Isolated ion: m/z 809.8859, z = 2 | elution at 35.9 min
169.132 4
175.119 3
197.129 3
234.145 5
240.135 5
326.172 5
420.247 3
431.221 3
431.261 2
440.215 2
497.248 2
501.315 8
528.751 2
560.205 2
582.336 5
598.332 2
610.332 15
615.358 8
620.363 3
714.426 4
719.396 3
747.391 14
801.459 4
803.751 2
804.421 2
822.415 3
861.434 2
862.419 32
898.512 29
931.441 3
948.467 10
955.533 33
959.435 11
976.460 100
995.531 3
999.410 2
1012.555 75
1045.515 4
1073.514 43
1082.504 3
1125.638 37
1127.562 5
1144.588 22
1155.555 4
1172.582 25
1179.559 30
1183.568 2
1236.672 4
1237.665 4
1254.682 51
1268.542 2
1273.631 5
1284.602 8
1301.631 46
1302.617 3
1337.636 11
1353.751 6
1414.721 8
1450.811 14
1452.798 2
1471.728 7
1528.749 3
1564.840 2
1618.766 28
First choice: [-17.0265]-QAEKPMESDSISVSK
Confidence in the match: 90%
Competing matches: none close
Modifications: cyclisation to pyroglutamate on the N-terminus
Monoisotopic mass: 1617.7556 Da
Mass error: +1.0 ppm
Bonds covered: 6 of 14
Order not shown by the fragments: Q1-K4, M6-E7, S8-D9, S10-I11, S12-V13, S14-K15
Peaks accounted for:
  234.145 y2
  420.247 y4
  440.215 b4
  620.363 y6
  822.415 y8
  999.410 b9
  1082.504 y10
  1179.559 y11
  1268.542 b12-H2O
  1618.766 p
Likely co-fragmented peptide: DRGPALHDNPVELGGPSVNPTKR, charge 3, m/z 809.42; its peaks: y1 175.119, b5 497.248, y4 501.315, b6 610.332, y5 615.358, y6 714.426, b7 747.391, y7 801.459, b8 862.419, y8 898.512, y9 955.533, b9 976.460, y10 1012.555, b10 1073.514, y11 1125.638, b11 1172.582, y12 1254.682, b12 1301.631, y13 1353.751, y14 1450.811, b14 1471.728, b15 1528.749, y15 1564.840

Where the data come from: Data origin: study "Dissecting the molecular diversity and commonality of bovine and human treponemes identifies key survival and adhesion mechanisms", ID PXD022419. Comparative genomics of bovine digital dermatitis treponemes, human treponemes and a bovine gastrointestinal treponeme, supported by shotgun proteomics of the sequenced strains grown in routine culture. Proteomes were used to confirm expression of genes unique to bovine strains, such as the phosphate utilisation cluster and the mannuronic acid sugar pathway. The protease here was trypsin. Mass spectrometer used: Q Exactive.